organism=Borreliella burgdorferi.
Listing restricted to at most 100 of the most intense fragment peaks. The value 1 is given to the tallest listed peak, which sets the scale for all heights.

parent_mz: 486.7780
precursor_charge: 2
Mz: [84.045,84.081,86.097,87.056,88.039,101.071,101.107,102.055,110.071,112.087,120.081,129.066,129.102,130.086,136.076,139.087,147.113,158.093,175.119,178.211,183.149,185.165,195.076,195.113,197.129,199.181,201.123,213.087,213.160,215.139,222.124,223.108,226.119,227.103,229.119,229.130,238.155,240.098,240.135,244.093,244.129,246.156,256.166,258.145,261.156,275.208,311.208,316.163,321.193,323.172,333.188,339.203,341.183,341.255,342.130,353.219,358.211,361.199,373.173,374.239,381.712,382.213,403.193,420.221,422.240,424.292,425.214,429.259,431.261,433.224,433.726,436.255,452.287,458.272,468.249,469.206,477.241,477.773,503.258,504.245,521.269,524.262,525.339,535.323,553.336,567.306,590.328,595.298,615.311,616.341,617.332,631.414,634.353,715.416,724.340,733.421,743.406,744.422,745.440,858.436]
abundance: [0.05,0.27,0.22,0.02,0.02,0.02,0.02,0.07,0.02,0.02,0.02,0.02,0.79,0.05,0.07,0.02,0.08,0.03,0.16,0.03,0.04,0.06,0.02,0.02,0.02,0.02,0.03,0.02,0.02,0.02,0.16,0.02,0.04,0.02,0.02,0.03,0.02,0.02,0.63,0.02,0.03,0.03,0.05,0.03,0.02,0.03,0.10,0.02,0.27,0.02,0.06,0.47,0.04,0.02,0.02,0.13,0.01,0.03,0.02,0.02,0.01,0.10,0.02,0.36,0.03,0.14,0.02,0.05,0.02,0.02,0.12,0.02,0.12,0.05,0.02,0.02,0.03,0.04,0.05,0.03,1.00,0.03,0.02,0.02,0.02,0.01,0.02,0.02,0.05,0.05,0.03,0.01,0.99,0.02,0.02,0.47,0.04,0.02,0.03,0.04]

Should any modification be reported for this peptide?
Yes - cyclisation to pyroglutamate on the N-terminus and deamidation on N5.

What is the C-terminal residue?
Lysine (K)

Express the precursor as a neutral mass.
971.541 Da, obtained as 2 × (m/z − 1.00728).

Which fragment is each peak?
* 84.045 = a1
* 84.081 = imm. K-NH3
* 86.097 = imm. L/I
* 101.107 = imm. K
* 102.055 = imm. E
* 112.087 = imm. R-NH3
* 129.102 = y1-H2O
* 130.086 = y1-NH3
* 147.113 = y1
* 222.124 = b2-H2O
* 223.108 = b2-NH3
* 240.135 = b2
* 323.172 = b3-H2O
* 341.183 = b3
* 358.211 = y6-H2O^2
* 431.261 = y7^2
* 477.773 = p-H2O^2
* 715.416 = y6-H2O
* 733.421 = y6

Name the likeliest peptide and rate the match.
1. (-18.01)-EKTTN(+0.98)LRK: very strong, 98%

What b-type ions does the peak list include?
b2 and b3.

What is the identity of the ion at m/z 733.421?
That's y6 at m/z 733.421, in other words the last 6 residues (TTNLRK), charge 1+.

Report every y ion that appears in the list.
y1, y6 and y7.

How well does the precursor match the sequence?
The deviation from the calculated m/z of 486.7773 is +1.5 ppm.